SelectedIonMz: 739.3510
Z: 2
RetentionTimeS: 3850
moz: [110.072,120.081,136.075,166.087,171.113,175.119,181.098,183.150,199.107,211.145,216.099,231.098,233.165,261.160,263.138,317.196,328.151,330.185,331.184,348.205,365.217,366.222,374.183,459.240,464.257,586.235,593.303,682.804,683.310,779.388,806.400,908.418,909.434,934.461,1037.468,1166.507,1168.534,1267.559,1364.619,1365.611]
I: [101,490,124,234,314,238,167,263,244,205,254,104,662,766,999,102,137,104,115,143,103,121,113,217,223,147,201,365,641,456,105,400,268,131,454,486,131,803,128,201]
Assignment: LPTEEEWEFAAR
Chance of being right: 99%
Formula: C67H96N16O22
Explained intensity: 52%
Bond coverage: 10 of 11
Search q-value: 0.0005
Protein: Inactive C-alpha-formylglycine-generating enzyme 2 (SUMF2, Q8NBJ7)
Protein positions: 163-174
Organism: Homo sapiens
Neutral mass: 1476.687 Da
Identified fragments: 120.081 -> immonium F, 171.113 -> int. PT-CO, 175.119 -> y1, 181.098 -> int. PT-H2O, 183.150 -> a2, 199.107 -> int. PT, 211.145 -> b2, 231.098 -> int. TE, 317.196 -> y3, 328.151 -> int. PTE, 464.257 -> y4, 586.235 -> int. PTEEE, 593.303 -> y5, 682.804 -> y11 2+, 779.388 -> y6, 908.418 -> y7, 1037.468 -> y8, 1166.507 -> y9, 1267.559 -> y10, 1364.619 -> y11

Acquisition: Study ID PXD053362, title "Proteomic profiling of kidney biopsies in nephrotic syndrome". Organism(s): Homo sapiens. Recorded for this sample: material: laser-microdissected kidney biopsy tissue (FFPE); clinical group: idiopathic nephrotic syndrome. Proteins were subjected to digestion with trypsin. Note that the data were acquired on Orbitrap Exploris 480 with HCD fragmentation.